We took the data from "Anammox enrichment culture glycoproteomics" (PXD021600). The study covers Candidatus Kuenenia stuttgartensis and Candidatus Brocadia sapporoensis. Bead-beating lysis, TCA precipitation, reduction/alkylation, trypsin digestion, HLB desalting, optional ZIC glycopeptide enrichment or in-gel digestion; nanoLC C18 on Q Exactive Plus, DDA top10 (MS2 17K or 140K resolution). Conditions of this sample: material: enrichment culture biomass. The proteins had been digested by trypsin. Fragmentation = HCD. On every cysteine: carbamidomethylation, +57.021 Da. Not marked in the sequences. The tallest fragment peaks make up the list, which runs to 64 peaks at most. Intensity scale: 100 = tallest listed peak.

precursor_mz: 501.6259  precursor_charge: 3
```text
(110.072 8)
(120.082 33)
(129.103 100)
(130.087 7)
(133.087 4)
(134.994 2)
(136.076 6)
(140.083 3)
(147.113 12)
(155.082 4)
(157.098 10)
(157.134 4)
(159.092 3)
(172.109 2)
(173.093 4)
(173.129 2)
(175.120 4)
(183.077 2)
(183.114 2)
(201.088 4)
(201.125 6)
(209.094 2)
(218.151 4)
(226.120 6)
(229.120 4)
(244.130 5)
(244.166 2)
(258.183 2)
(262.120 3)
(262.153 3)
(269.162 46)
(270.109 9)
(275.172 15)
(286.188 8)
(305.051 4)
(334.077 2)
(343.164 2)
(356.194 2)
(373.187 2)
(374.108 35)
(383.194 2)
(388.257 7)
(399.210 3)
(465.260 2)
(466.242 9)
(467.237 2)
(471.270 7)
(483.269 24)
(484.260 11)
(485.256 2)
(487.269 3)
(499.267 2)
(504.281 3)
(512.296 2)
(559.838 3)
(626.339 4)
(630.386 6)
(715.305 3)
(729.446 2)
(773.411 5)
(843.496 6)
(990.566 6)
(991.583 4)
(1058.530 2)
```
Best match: GVLDKFNVELIGAK
Probability: 0.99
Monoisotopic mass: 1501.8504 Da
Share of listed intensity explained: 47%
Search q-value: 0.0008
Source protein: Carbamoyl phosphate synthase large chain (carB, Q1Q2K7)
Precursor neutral mass: 1501.856 Da
Peak labels: [(120.082, "F immonium"), (129.103, "a2"), (130.087, "y1-17"), (147.113, "y1"), (157.098, "b2"), (201.125, "y2-17"), (218.151, "y2"), (229.120, "int. LD"), (244.130, "int. DK"), (262.120, "int. FN"), (275.172, "y3"), (343.164, "int. NVE"), (388.257, "y4"), (487.269, "y9-17^2+"), (504.281, "int. LDKF"), (559.838, "y10^2+"), (630.386, "y6"), (729.446, "y7"), (843.496, "y8"), (990.566, "y9")]
Probably co-isolated: EAFPGDIFNIHSR, charge 3, m/z 501.59; its peaks: y1 175.120, b2 201.088, y2 262.153, y3 399.210, y4 512.296, y5 626.339, y6 773.411